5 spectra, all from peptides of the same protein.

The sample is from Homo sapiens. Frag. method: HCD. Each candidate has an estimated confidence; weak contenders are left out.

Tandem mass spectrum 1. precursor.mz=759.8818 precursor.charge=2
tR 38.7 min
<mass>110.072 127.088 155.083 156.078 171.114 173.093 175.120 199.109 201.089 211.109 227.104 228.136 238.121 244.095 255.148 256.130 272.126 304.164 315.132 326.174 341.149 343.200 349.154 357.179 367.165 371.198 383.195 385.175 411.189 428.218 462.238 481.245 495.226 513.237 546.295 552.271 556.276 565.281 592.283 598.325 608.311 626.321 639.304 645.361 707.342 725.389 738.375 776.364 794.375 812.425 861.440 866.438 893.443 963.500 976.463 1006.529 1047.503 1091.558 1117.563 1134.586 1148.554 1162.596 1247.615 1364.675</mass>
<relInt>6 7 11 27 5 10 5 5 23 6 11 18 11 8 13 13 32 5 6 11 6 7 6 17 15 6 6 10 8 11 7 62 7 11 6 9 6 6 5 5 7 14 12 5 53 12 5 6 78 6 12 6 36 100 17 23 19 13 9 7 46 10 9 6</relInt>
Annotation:
  110.072 immonium H
  127.088 a2+
  155.083 b2+
  156.078 y1+
  171.114 int(PT-CO)
  199.109 int(PT)
  227.104 int(PE)
  228.136 a3+
  238.121 b3-H2O+
  255.148 y2+
  256.130 b3+
  326.174 int(PEV)
  357.179 a4+
  367.165 b4-H2O+
  371.198 int(EQL)
  385.175 b4+
  411.189 int(SPEP)
  481.245 y4+
  495.226 b5-H2O+
  513.237 b5+
  552.271 int(PEPEV)
  592.283 y5-H2O+
  598.325 a6+
  608.311 b6-H2O+
  626.321 b6+
  707.342 y6+
  725.389 b7+
  776.364 y7-H2O+
  794.375 y7+
  812.425 b8+
  893.443 y8+
  1006.529 y9+
  1117.563 b11-H2O+
  1134.586 y10+
  1364.675 y12+
Proposed sequence: GPTEQLVSPEPEVH
Match probability: 99%
Could also be: none close

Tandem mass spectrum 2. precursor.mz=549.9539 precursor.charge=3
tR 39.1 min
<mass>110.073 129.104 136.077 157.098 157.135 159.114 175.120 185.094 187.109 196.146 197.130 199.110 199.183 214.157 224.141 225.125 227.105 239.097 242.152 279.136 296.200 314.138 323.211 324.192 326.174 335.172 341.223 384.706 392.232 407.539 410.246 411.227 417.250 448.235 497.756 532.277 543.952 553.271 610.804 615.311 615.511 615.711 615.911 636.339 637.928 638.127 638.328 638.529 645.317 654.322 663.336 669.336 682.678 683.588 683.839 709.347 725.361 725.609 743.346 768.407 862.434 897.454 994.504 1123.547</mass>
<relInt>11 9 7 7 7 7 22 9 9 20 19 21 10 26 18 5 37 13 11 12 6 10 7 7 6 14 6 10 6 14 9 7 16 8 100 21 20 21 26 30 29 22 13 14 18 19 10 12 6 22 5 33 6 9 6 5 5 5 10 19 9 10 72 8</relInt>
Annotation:
  110.073 immonium H
  157.098 int(SP-CO)
  159.114 int(VS-CO)
  175.120 y1+
  185.094 int(SP)
  187.109 int(VS)
  199.110 int(PE-CO)
  214.157 a2+
  224.141 b2-H2O+
  225.125 b2-NH3+
  227.105 int(PE)
  242.152 b2+
  314.138 int(SPE)
  323.211 b3-H2O+
  324.192 b3-NH3+
  326.174 int(PEV)
  335.172 y5++
  341.223 b3+
  384.706 y6++
  410.246 b4-H2O+
  411.227 b4-NH3+
  417.250 y3+
  497.756 y8++
  532.277 y4+
  543.952 prec-H2O+++
  553.271 y9-H2O++
  610.804 y10++
  636.339 b6-H2O+
  645.317 y11-H2O++
  654.322 y11++
  669.336 y5+
  768.407 y6+
  862.434 b8-H2O+
  897.454 y7+
  994.504 y8+
  1123.547 y9+
Proposed sequence: QLVSPEPEVHDIER
Match probability: 99%
Could also be: none close

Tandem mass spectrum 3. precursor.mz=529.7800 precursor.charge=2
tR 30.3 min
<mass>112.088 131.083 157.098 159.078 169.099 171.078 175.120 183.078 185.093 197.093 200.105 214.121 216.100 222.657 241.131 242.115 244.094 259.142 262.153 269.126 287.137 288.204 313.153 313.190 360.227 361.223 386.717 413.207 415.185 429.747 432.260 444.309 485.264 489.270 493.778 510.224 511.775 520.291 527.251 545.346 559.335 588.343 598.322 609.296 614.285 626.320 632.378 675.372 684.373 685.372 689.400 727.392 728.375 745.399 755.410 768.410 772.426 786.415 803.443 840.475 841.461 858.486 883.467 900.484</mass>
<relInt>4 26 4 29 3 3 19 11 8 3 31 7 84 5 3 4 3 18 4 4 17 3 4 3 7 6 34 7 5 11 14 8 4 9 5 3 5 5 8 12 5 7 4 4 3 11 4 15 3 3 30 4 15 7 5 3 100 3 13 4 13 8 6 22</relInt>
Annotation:
  131.083 a2+
  157.098 int(PS-CO)
  159.078 b2+
  169.099 int(AP)
  185.093 int(PS)
  200.105 int(AGA)
  214.121 int(NV)
  216.100 b3+
  244.094 int(EN)
  259.142 a4+
  269.126 b4-H2O+
  287.137 b4+
  313.153 int(GAPS)
  360.227 y3+
  386.717 y7++
  413.207 int(PSVE)
  489.270 y4+
  527.251 int(PSVEN)
  588.343 y5+
  626.320 int(PSVENV)
  675.372 y6+
  772.426 y7+
  883.467 y9-NH3+
  900.484 y9+
Proposed sequence: SAGAPSVENVK
Match probability: 99%
Could also be: none close

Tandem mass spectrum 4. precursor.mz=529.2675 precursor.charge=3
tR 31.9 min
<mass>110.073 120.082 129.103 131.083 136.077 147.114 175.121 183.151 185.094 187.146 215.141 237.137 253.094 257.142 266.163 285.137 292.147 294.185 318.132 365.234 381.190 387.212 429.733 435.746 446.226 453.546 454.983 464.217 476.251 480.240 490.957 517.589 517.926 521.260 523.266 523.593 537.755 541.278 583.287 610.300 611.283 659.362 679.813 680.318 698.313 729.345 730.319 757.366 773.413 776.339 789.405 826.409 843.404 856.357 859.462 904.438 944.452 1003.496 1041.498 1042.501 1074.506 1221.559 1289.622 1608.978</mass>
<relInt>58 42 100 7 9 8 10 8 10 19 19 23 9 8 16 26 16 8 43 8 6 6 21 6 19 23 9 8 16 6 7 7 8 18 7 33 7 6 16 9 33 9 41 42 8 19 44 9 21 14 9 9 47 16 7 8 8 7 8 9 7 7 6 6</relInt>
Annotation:
  110.073 immonium H
  120.082 immonium F
  292.147 y5++
  318.132 y3+
  365.234 b3+
  381.190 int(DHK)
  446.226 y4+
  453.546 y11+++
  464.217 y8++
  523.266 prec-H2O+++
  523.593 prec-NH3+++
  537.755 y9++
  583.287 y5+
  611.283 y10++
  659.362 b5+
  679.813 y11++
  680.318 y11++ isotope
  698.313 y6+
  729.345 y12++
  1003.496 b8+
  1074.506 y9+
  1221.559 y10+
Proposed sequence: KVHFFTQDHKPSN[Deamidated]
Match probability: 99%
Could also be: none close

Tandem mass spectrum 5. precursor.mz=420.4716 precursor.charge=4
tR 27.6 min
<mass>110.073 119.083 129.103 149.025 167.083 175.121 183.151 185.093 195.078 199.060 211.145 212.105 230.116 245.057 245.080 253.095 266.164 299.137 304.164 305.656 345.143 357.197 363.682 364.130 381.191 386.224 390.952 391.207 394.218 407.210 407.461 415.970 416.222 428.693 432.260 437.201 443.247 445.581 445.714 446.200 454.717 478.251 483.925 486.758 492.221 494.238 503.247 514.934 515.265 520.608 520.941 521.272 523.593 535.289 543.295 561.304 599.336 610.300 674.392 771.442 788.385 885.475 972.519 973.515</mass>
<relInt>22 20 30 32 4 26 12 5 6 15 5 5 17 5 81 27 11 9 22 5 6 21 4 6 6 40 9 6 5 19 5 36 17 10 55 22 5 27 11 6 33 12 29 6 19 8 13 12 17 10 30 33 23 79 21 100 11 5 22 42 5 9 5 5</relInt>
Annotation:
  110.073 immonium H
  167.083 int(PS-H2O)
  175.121 y1+
  183.151 int(PL-CO)
  185.093 int(PS)
  211.145 int(PL)
  212.105 b2-H2O+
  230.116 b2+
  253.095 int(DH)
  266.164 int(HK)
  299.137 int(PSN)
  304.164 y2+
  305.656 b5++
  345.143 b3+
  357.197 y9+++
  381.191 int(DHK)
  386.224 y6++
  415.970 prec-H2O++++
  416.222 prec-H2O++++ isotope
  432.260 y3+
  443.247 y7++
  445.581 y11+++
  445.714 b8-H2O++
  446.200 b8-NH3++
  454.717 b8++
  478.251 y8-NH3++
  483.925 y12+++
  486.758 y8++
  494.238 b9-H2O++
  503.247 b9++
  535.289 y9++
  543.295 y4-H2O+
  561.304 y4+
  599.336 y10++
  610.300 b5+
  674.392 y5+
  771.442 y6+
  972.519 y8+
  973.515 y8+ isotope
Proposed sequence: TQDHKPSNPLEKER
Match probability: 99%
Could also be: none close

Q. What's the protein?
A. Protein phosphatase 1A (PPM1A, P35813).

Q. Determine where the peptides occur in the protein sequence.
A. SAGAPSVENVK (88-98), KVHFFTQDHKPSN (156-168), TQDHKPSNPLEKER (161-174), GPTEQLVSPEPEVH (209-222), QLVSPEPEVHDIER (213-226).

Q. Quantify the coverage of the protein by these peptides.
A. The protein has 382 residues and they cover 48 of them (13%).